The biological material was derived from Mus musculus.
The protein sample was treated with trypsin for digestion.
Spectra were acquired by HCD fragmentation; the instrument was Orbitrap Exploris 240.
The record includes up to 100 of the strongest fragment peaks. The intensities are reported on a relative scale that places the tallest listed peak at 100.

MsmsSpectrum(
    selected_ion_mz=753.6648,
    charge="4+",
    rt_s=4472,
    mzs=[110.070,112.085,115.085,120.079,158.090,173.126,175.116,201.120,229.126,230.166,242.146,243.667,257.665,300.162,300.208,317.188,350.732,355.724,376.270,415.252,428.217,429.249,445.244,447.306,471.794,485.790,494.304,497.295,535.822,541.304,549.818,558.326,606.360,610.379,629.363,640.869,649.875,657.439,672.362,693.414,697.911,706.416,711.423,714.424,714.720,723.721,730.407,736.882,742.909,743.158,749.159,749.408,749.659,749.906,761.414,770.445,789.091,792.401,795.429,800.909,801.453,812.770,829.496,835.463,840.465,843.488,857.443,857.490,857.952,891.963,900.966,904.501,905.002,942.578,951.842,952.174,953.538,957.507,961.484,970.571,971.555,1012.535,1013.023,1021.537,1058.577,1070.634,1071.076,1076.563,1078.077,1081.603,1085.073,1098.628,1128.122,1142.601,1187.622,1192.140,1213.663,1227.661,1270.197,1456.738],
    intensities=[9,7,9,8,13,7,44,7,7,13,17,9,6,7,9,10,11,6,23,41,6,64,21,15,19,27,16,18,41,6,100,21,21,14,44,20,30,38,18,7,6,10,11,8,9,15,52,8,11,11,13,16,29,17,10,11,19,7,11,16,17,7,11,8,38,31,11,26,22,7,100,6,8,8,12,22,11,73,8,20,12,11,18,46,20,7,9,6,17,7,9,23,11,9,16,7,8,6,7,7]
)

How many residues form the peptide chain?
The peptide is 24 residues long.

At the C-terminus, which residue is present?
Arginine, i.e. R.

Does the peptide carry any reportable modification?
Yes, report a TMT 6/10/11-plex tag on the N-terminus.

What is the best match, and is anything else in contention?
[+229.1629]-RQLTELQLSLQERESQLTALQAAR (prob. 99%)

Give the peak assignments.
112.085 -> R-NH3 immonium; 158.090 -> y1-NH3; 173.126 -> int. LS-CO; 175.116 -> y1; 201.120 -> int. LS; 229.126 -> y2-NH3; 230.166 -> tag ion; 242.146 -> int. QL; 257.665 -> b2²⁺; 300.162 -> y3-NH3; 317.188 -> y3; 355.724 -> b4-H2O²⁺; 428.217 -> y4-NH3; 429.249 -> b5²⁺; 445.244 -> y4; 485.790 -> b6²⁺; 497.295 -> b2-NH3; 541.304 -> y5-NH3; 549.818 -> b7²⁺; 558.326 -> y5; 606.360 -> b8²⁺; 610.379 -> b3-NH3; 629.363 -> y6; 640.869 -> b9-H2O²⁺; 649.875 -> b9²⁺; 672.362 -> y12²⁺; 706.416 -> b10²⁺; 711.423 -> b4-NH3; 723.721 -> b16³⁺; 730.407 -> y7; 736.882 -> y13²⁺; 749.159 -> precursor-H2O⁴⁺; 749.408 -> precursor-NH3⁴⁺; 749.659 -> precursor-NH3⁴⁺ iso1; 749.906 -> precursor-NH3⁴⁺ iso2; 761.414 -> b17³⁺; 770.445 -> b11²⁺; 792.401 -> y14-NH3²⁺; 800.909 -> y14²⁺; 829.496 -> a5; 840.465 -> b5-NH3; 843.488 -> y8; 857.490 -> b5; 891.963 -> y16-H2O²⁺; 900.966 -> y16²⁺; 904.501 -> b13-NH3²⁺; 905.002 -> b13-NH3²⁺ iso1; 942.578 -> a6; 953.538 -> y9-H2O; 957.507 -> y17²⁺; 970.571 -> b6; 971.555 -> y9; 1012.535 -> b15-NH3²⁺; 1013.023 -> y18-NH3²⁺; 1021.537 -> y18²⁺; 1058.577 -> y10; 1070.634 -> a7; 1076.563 -> b16-NH3²⁺; 1078.077 -> y19²⁺; 1081.603 -> b7-NH3; 1085.073 -> b16²⁺; 1098.628 -> b7; 1142.601 -> y20²⁺; 1187.622 -> y11; 1192.140 -> b18²⁺; 1227.661 -> b19²⁺